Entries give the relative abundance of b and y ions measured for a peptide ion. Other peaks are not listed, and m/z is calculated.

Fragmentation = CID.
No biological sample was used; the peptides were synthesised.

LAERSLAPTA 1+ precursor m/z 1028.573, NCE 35
314.1711 [0.02] b_3
359.1925 [0.02] y_4
470.2722 [0.25] b_4
557.3042 [0.14] b_5
670.3882 [0.17] b_6
715.4097 [1.00] y_7
741.4254 [0.53] b_7
838.4781 [0.04] b_8
844.4523 [0.08] y_8
915.4894 [0.06] y_9
939.5258 [0.22] b_9

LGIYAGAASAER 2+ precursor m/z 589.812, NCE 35
175.1190 [0.03] y_1
284.1969 [0.10] b_3
302.6561 [0.01] y_6^2
304.1616 [0.05] y_2
375.1987 [0.10] y_3
447.2602 [0.08] b_4
448.2170 [0.08] y_9^2
462.2307 [0.31] y_4
504.7591 [0.13] y_10^2
518.2973 [0.34] b_5
533.2678 [0.35] y_5
575.3188 [0.08] b_6
604.3049 [0.17] y_6
646.3559 [0.13] b_7
661.3264 [1.00] y_7
717.3930 [0.15] b_8
732.3635 [0.55] y_8
804.4250 [0.06] b_9
875.4622 [0.04] b_10
895.4268 [0.42] y_9
1004.5048 [0.10] b_11
1008.5109 [0.02] y_10
1065.5323 [0.03] y_11

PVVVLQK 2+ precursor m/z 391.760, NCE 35
147.1128 [0.07] y_1
197.1284 [0.25] b_2
244.1656 [0.01] y_4^2
275.1714 [0.02] y_2
293.6998 [0.01] y_5^2
296.1969 [0.10] b_3
343.2340 [0.03] y_6^2
395.2653 [0.01] b_4
487.3239 [0.19] y_4
508.3493 [0.10] b_5
586.3923 [1.00] y_5
636.4079 [0.08] b_6
685.4607 [0.18] y_6

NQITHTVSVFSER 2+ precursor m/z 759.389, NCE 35
243.1088 [0.22] b_2
304.1616 [0.03] y_2
356.1928 [0.32] b_3
391.1936 [0.14] y_3
412.2191 [0.03] y_7^2
441.2274 [0.08] b_8^2
457.2405 [0.14] b_4
462.7429 [0.05] y_8^2
490.7616 [0.05] b_9^2
531.2723 [0.30] y_9^2
538.2620 [0.43] y_4
564.2958 [0.08] b_10^2
581.7962 [0.16] y_10^2
594.2994 [0.22] b_5
607.8118 [0.03] b_11^2
637.3304 [0.19] y_5
638.3383 [0.46] y_11^2
672.3331 [0.11] b_12^2
695.3471 [0.54] b_6
702.3675 [0.16] y_12^2
724.3624 [0.95] y_6
794.4155 [0.16] b_7
823.4308 [0.54] y_7
881.4476 [0.08] b_8
924.4785 [0.81] y_8
980.5160 [0.11] b_9
1061.5375 [0.70] y_9
1127.5844 [0.14] b_10
1162.5851 [1.00] y_10
1214.6165 [0.03] b_11
1275.6692 [0.27] y_11
1343.6591 [0.11] b_12

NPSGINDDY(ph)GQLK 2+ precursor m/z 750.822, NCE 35
212.1030 [0.01] b_2
260.1969 [0.05] y_2
299.1350 [0.04] b_3
356.1565 [0.09] b_4
388.2554 [0.04] y_3
402.1704 [0.07] y_6^2
445.2769 [0.15] y_4
459.6839 [0.04] y_7^2
469.2405 [0.10] b_5
516.7053 [0.12] y_8^2
573.2474 [0.06] y_9^2
583.2834 [0.13] b_6
601.7581 [0.28] y_10^2
645.2741 [0.44] y_11^2
688.3066 [0.38] y_5
693.8005 [1.00] y_12^2
698.3104 [0.22] b_7
803.3335 [0.26] y_6
813.3373 [0.12] b_8
918.3605 [0.23] y_7
1032.4034 [0.79] y_8
1056.3669 [0.06] b_9
1113.3884 [0.02] b_10
1145.4874 [0.12] y_9
1202.5089 [0.51] y_10
1241.4470 [0.14] b_11
1289.5409 [0.13] y_11
1354.5311 [0.13] b_12
1386.5938 [0.01] y_12

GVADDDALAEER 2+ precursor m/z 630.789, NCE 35
228.1343 [0.06] b_3
304.1616 [0.25] y_2
343.1612 [0.10] b_4
433.2041 [0.48] y_3
458.1881 [0.12] b_5
459.7118 [0.03] y_8^2
504.2412 [1.00] y_4
517.2253 [0.08] y_9^2
552.7438 [0.81] y_10^2
573.2151 [0.16] b_6
602.2780 [0.12] y_11^2
617.3253 [0.37] y_5
644.2522 [0.12] b_7
688.3624 [0.27] y_6
757.3363 [0.52] b_8
803.3893 [0.27] y_7
828.3734 [0.28] b_9
918.4163 [0.28] y_8
957.4160 [0.17] b_10
1033.4432 [0.39] y_9
1086.4586 [0.09] b_11
1104.4803 [0.48] y_10

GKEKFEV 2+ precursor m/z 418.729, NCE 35
186.1237 [0.37] b_2
247.1288 [0.03] y_2
295.6685 [0.04] b_5^2
315.1663 [0.14] b_3
360.1898 [0.56] b_6^2
390.2185 [0.11] y_6^2
394.1973 [0.08] y_3
443.2613 [0.12] b_4
522.2922 [0.23] y_4
590.3297 [0.09] b_5
651.3348 [1.00] y_5
719.3723 [0.37] b_6

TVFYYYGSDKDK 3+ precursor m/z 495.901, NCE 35
201.1234 [1.00] b_2
325.1612 [0.01] y_6^2
348.1918 [0.07] b_3
390.2347 [0.03] y_3
406.6929 [0.02] y_7^2
488.2245 [0.09] y_8^2
511.2551 [0.01] b_4
569.7562 [0.37] y_9^2
643.2904 [0.12] y_10^2
649.3151 [0.05] y_6
670.2957 [0.02] b_11^2
674.3184 [0.01] b_5
692.8246 [0.17] y_11^2
812.3785 [0.02] y_7
894.4033 [0.01] b_7
975.4418 [0.03] y_8

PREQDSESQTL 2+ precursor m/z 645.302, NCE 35
233.1496 [0.22] y_2
254.1611 [0.08] b_2
313.6483 [0.02] b_5^2
361.2082 [0.03] y_3
383.2037 [0.03] b_3
421.6856 [0.02] b_7^2
448.2402 [0.05] y_4
465.2016 [0.05] b_8^2
511.2623 [0.23] b_4
529.2309 [0.47] b_9^2
579.7547 [1.00] b_10^2
626.2892 [0.42] b_5
664.3148 [0.08] y_6
713.3213 [0.08] b_6
842.3639 [0.53] b_7
929.3959 [0.18] b_8
1036.4429 [0.03] y_9
1057.4545 [0.60] b_9

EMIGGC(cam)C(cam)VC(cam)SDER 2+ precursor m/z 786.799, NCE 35
261.0904 [0.05] b_2
304.1616 [0.15] y_2
374.1744 [0.03] b_3
419.1885 [0.05] y_3
488.2173 [0.04] b_5
506.2205 [0.23] y_4
543.1941 [0.05] y_8^2
571.7048 [0.05] y_9^2
600.2155 [0.32] y_10^2
648.2480 [0.06] b_6
656.7576 [1.00] y_11^2
666.2512 [0.67] y_5
722.2778 [0.08] y_12^2
765.3196 [0.20] y_6
808.2786 [0.02] b_7
907.3470 [0.11] b_8
925.3502 [0.34] y_7
1067.3777 [0.05] b_9
1085.3809 [0.14] y_8
1142.4023 [0.22] y_9
1154.4098 [0.02] b_10
1199.4238 [0.58] y_10
1269.4366 [0.07] b_11
1312.5078 [0.06] y_11
1398.4792 [0.03] b_12

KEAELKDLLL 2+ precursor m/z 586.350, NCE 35
245.1860 [0.10] y_2
258.1448 [0.05] b_2
329.1819 [0.04] b_3
357.7416 [0.05] y_6^2
358.2700 [0.02] y_3
407.7189 [0.03] b_7^2
422.2629 [0.03] y_7^2
458.2245 [0.12] b_4
464.2609 [0.20] b_8^2
520.8030 [1.00] b_9^2
571.3086 [0.42] b_5
601.3920 [0.08] y_5
699.4036 [0.15] b_6
714.4760 [0.12] y_6
814.4305 [0.13] b_7
843.5186 [0.05] y_7
914.5557 [0.20] y_8
927.5146 [0.23] b_8
1040.5986 [0.06] b_9
1043.5983 [0.26] y_9

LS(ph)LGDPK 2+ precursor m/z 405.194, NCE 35
147.1128 [0.01] y_1
244.1656 [1.00] y_2
281.0897 [0.03] b_2
529.2980 [0.04] y_5
566.2222 [0.72] b_5
696.2964 [0.02] y_6